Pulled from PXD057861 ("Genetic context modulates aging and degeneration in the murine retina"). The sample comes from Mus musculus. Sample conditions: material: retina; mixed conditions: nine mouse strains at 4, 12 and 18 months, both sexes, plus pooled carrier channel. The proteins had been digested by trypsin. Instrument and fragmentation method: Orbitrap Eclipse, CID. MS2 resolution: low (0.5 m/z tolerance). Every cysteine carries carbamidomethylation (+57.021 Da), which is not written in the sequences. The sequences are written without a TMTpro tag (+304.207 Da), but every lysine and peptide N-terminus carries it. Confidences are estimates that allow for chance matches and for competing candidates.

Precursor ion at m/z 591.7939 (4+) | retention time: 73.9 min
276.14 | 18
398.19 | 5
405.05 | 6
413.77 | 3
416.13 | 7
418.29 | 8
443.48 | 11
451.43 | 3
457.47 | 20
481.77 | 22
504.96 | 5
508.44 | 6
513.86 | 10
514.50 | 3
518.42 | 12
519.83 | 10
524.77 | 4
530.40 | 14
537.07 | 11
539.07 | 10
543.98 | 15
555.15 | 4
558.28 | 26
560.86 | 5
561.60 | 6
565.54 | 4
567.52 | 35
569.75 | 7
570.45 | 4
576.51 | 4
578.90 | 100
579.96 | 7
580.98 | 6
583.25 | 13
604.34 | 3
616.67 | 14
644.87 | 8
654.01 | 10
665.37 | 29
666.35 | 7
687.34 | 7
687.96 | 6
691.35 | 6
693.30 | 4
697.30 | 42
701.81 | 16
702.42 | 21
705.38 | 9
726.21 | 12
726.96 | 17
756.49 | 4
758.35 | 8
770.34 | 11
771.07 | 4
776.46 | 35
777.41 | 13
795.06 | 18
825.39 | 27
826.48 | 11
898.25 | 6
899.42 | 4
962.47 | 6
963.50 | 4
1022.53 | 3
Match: IWTAHYDPNHCFIETR, 99%
Mods: only the fixed ones
Chemical formula: C101[13C]7H155N27[15N]2O29S
Calculated mass: 2363.1442 Da
Residues the ladder does not order: Y6-N9, T15-R16
Fragment annotation: {"y2": 276.14, "y4": 518.42, "y5": 665.37, "y6": 825.39, "y7": 962.47, "y7(2+)": 481.77, "y11(2+)": 726.21, "y12(2+)": 795.06, "b1": 418.29, "b2": 604.34, "b3": 705.38, "b4": 776.46, "b5(2+)": 457.47, "b9(2+)": 701.81, "b10(2+)": 770.34, "b11(3+)": 567.52, "b13(3+)": 654.01, "b14(3+)": 697.30, "b3-H2O": 687.34, "y8(2+) or b6(2+)": 539.07, "y5 13C": 666.35, "b4 13C": 777.41, "y6 13C": 826.48, "y7 13C": 963.50}